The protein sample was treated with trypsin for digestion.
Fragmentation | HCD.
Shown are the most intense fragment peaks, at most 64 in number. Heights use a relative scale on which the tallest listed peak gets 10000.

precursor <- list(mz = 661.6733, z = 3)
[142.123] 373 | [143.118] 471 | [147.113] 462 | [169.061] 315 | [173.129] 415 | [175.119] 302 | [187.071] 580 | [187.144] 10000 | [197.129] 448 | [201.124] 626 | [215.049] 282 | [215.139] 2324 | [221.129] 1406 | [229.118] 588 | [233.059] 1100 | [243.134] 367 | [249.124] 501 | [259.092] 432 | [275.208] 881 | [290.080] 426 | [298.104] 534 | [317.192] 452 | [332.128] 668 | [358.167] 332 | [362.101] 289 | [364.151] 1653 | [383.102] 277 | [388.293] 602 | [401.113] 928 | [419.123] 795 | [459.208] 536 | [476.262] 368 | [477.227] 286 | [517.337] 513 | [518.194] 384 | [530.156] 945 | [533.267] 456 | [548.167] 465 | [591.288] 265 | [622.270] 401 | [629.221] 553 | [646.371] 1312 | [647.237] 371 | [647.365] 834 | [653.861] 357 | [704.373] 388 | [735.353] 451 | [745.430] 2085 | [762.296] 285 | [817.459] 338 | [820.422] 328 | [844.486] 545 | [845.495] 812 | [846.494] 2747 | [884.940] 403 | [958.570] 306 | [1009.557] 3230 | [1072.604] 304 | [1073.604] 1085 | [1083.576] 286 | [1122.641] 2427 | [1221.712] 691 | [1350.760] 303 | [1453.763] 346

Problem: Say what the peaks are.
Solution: 147.113: y1 +K, 275.208: y2 +K, 388.293: y3 +I, 517.337: y4 +E, 846.494: y7 +TVE, 1009.557: y8 +Y, 1122.641: y9 +L, 1221.712: y10 +V, 1350.760: y11 +E, 1453.763: y12 +C, 820.422: y14 2+ +GE, 884.940: y15 2+ +E, 215.139: b2 +TL, 762.296: b7, 197.129: b2-H2O, 187.144: a2, 169.061: int. EG-H2O, 173.129: int. TV-CO, 187.071: int. EG, 201.124: int. TV, 215.049: int. EC-H2O, 229.118: int. EV, 233.059: int. EC, 243.134: int. LE, 259.092: int. EE, 290.080: int. GEC, 332.128: int. CEV, 362.101: int. ECE, 419.123: int. EGEC, 459.208: int. TVEE

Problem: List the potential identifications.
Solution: TLEGECEVLYTVEEIKK (99%)

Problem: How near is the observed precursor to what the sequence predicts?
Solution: The calculated value is m/z 661.6712, and the resulting error is +3.2 ppm.